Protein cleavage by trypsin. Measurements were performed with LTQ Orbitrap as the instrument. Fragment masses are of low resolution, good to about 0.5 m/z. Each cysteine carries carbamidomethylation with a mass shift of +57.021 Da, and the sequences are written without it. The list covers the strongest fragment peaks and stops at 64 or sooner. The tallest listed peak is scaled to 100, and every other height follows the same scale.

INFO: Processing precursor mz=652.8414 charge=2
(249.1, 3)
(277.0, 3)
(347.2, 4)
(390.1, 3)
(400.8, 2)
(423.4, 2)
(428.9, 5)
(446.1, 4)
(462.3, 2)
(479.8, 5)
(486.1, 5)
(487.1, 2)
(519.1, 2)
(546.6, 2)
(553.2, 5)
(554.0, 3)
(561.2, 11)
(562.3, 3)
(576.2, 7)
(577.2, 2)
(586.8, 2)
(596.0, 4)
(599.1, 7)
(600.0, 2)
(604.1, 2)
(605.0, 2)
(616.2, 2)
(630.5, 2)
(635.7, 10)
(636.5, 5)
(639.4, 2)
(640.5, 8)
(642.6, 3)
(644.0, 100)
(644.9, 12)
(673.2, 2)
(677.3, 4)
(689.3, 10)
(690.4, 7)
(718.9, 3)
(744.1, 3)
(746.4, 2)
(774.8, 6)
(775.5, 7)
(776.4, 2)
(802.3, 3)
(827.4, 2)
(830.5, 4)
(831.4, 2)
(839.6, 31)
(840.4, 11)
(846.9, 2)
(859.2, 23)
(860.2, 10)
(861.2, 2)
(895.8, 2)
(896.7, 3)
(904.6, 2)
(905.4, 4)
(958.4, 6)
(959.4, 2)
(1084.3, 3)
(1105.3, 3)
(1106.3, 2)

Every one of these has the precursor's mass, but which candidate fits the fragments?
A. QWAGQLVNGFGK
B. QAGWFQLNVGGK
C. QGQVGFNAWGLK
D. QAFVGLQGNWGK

Answer: D

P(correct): 0.99
Fragment matches: {"b3": 347.2, "y3": 390.1, "b4": 446.1, "y9++": 479.8, "y5": 561.2, "y5 13C": 562.3, "precursor-H2O++": 644.0, "y6": 689.3, "y7": 802.3, "y8": 859.2, "y8 13C": 860.2, "y9": 958.4, "y9 13C": 959.4, "b10-NH3": 1084.3}